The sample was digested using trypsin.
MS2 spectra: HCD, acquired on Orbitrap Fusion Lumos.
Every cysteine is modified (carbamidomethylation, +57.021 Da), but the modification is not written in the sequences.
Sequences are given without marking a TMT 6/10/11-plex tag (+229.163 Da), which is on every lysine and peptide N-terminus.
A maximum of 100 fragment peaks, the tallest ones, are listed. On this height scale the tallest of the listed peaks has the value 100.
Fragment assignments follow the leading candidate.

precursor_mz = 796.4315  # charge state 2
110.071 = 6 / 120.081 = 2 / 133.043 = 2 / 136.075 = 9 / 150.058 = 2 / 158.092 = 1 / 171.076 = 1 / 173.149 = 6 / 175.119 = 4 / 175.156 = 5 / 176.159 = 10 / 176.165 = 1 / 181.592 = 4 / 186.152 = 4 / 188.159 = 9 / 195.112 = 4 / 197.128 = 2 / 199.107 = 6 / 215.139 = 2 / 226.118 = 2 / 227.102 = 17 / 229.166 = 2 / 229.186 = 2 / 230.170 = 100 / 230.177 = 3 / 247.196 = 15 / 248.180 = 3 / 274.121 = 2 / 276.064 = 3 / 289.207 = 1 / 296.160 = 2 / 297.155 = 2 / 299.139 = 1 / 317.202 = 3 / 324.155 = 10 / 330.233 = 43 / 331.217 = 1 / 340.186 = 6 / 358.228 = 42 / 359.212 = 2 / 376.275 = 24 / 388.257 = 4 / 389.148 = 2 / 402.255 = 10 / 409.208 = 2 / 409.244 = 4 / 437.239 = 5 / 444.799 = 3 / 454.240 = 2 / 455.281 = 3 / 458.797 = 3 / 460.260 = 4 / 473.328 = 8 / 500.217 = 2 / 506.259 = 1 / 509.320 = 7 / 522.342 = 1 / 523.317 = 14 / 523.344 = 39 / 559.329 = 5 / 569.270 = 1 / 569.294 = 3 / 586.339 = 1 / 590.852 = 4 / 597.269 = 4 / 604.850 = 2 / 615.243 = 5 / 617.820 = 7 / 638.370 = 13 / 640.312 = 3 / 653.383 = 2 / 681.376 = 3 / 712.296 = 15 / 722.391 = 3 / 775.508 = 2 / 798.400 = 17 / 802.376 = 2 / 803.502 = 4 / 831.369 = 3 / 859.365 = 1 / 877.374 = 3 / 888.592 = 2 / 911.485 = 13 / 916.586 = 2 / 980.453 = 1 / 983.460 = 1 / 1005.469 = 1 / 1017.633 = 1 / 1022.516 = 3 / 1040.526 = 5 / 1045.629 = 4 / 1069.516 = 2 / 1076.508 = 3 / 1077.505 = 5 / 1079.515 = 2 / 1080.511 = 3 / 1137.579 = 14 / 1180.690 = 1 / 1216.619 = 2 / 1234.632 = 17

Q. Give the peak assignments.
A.
mz,ion
230.17,intact tag
330.23,a1
358.23,b1
523.34,y2
376.28,y1
798.40,y4
1234.63,y8
712.30,internal PPELCD
1137.58,y7
638.37,y3
911.49,y5
324.16,internal PPE
617.82,y8 2+
340.19,internal PEL
1040.53,y6
437.24,internal PPEL
615.24,internal PELCD
597.27,internal PPELC
455.28,b2
681.38,b4
1022.52,y6-H2O
569.29,y7 2+
389.15,internal LCD
500.22,internal PELC
133.04,C(cam) immonium
120.08,F immonium
1069.52,b7
653.38,a4
1216.62,y8-H2O

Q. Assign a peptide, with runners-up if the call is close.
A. QPPELCDFK, probability 0.99

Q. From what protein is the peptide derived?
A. Protegrin-2 (NPG2, P32195), residues 91 to 99; it is shared, with other genes numbering 28.

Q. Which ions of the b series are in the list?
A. b1, b2, b4 and b7.